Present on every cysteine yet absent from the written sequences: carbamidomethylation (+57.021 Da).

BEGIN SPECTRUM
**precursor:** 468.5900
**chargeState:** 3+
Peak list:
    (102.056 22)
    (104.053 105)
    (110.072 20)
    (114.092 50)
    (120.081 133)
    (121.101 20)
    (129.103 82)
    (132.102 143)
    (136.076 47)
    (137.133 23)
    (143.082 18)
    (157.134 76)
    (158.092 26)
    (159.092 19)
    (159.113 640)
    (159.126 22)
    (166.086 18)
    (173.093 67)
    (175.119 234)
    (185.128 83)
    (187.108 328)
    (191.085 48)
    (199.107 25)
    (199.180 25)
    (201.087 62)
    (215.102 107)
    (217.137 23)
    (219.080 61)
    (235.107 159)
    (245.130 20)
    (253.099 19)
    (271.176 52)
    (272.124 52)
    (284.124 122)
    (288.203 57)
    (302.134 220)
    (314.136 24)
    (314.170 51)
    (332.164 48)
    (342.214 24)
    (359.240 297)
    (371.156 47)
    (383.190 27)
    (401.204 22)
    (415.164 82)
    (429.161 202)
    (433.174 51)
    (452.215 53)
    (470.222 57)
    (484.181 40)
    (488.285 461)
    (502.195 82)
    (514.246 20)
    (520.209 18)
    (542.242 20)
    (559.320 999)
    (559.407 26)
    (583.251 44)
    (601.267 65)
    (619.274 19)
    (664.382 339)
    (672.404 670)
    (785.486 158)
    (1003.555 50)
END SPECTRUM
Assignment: SVDVSMILAEAIR
How sure: high
Monoisotopic mass: 1402.7490 Da; Precursor error: -0.6 ppm; Bonds covered: 10 of 12; Species: Nematostella vectensis; Measured neutral mass: 1402.748 Da; Order not fixed by the main ion series: S1-V2, S5-M6
Marked peaks:
ion	m/z
imm E	102.056
imm M	104.053
int LA-CO	157.134
y1-NH3	158.092
a2	159.113
int AE-CO	173.093
y1	175.119
int LA	185.128
b2	187.108
int SM-CO	191.085
int AE	201.087
int VD	215.102
int MI-CO	217.137
int SM	219.080
int MI	245.130
y2-NH3	271.176
int AEA	272.124
b3-H2O	284.124
y2	288.203
b3	302.134
int VDV	314.170
int SMI	332.164
y3-NH3	342.214
y3	359.240
b4-H2O	383.190
b4	401.204
int DVSM	433.174
b5-H2O	470.222
y4	488.285
y5	559.320
b6-H2O	601.267
b6	619.274
y6	672.404
y7	785.486
y9	1003.555

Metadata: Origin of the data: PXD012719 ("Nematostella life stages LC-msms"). The sample analysed here came from Nematostella vectensis. The proteins underwent trypsin digestion. Spectra were acquired on Q Exactive. Multiply charged fragments may be listed at their singly charged m/z, since the data were charge-deconvoluted.